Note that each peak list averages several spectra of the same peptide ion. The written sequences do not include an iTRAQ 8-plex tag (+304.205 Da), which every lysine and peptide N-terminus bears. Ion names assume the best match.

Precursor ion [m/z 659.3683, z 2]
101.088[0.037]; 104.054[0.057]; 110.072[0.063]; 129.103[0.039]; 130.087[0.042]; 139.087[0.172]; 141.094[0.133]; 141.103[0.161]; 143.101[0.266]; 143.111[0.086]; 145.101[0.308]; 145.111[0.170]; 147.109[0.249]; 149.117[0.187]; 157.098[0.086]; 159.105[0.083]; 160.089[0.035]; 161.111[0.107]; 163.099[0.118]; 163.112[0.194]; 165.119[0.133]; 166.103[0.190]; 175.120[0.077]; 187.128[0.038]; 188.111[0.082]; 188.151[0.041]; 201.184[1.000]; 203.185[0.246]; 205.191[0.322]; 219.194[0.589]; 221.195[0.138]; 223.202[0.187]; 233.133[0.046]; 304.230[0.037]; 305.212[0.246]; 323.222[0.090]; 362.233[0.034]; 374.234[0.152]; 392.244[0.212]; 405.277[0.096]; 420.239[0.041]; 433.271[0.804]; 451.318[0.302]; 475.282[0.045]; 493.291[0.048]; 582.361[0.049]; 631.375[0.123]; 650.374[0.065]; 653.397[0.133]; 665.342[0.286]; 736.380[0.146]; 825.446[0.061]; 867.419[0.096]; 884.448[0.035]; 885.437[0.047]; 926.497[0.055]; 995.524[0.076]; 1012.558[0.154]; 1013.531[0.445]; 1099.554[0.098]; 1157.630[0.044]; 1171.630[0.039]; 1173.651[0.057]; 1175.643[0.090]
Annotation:
* 104.054 = immonium M
* 305.212 = tag ion
* 392.244 = b1
* 451.318 = y1
* 475.282 = b2-H2O
* 493.291 = b2
* 582.361 = y2
* 653.397 = y3
* 665.342 = b4
* 736.380 = b5
* 825.446 = y5
* 867.419 = b6
* 926.497 = y6
Leading candidate: STGDAMK [0.99]
Mods: only the fixed ones
Elemental formula: C41[13C]14H96N14[15N]2O18S
Bond coverage: 5 of 6
Protein match: Multidrug resistance protein MdtF (mdtF, P37637)
Order not fixed by the main ion series: G3-D4

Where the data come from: Material from Escherichia coli was analysed. Precursor fragmentation: HCD.